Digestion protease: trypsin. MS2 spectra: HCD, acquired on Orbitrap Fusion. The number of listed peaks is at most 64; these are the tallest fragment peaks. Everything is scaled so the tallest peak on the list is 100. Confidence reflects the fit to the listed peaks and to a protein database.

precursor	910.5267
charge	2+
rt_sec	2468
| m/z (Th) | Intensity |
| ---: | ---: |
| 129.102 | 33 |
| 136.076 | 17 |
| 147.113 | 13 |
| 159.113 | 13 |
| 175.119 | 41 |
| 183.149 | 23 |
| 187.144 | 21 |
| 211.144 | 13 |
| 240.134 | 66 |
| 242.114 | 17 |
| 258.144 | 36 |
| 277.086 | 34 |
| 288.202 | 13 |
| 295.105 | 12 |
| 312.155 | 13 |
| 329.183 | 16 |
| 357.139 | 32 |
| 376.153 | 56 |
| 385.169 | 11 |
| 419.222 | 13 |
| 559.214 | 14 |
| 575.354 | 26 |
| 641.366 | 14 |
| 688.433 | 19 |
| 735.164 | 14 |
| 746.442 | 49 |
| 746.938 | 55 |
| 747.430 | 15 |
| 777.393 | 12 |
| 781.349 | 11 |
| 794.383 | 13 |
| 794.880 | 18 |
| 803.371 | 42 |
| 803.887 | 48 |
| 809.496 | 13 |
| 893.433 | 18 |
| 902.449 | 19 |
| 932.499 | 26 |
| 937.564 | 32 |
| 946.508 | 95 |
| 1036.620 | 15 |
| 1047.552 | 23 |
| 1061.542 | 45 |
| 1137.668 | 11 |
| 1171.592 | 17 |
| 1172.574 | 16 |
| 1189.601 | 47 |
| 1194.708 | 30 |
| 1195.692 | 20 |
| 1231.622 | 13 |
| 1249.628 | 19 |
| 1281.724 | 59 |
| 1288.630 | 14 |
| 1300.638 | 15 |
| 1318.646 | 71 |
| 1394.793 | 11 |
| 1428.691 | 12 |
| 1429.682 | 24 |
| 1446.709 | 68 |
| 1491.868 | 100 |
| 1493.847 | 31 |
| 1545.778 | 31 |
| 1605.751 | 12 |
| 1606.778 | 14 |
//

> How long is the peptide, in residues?
Length: 18 residues.

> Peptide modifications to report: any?
The answer is no.

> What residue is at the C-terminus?
R, that is, arginine.

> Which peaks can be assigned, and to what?
y1+ +R = 175.119 | y2+ +I = 288.202 | y7+ = 809.496 | y8+ +Q = 937.564 | y9+ +V = 1036.620 | y10+ +T = 1137.668 | y11+ +G = 1194.708 | y12+ +S = 1281.724 | y12++ = 641.366 | y13+ +I = 1394.793 | y14+ +P = 1491.868 | y14++ = 746.442 | b3+ +GSL = 258.144 | b4+ +A = 329.183 | b3-H2O+ = 240.134 | y14++ isotope = 746.938

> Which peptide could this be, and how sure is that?
GSLAPISGTVQSAHLIIR (99%)

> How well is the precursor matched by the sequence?
The expected m/z is 910.5231, making the error +4.0 ppm.

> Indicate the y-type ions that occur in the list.
y1, y2, y7, y8, y9, y10, y11, y12, y13 and y14.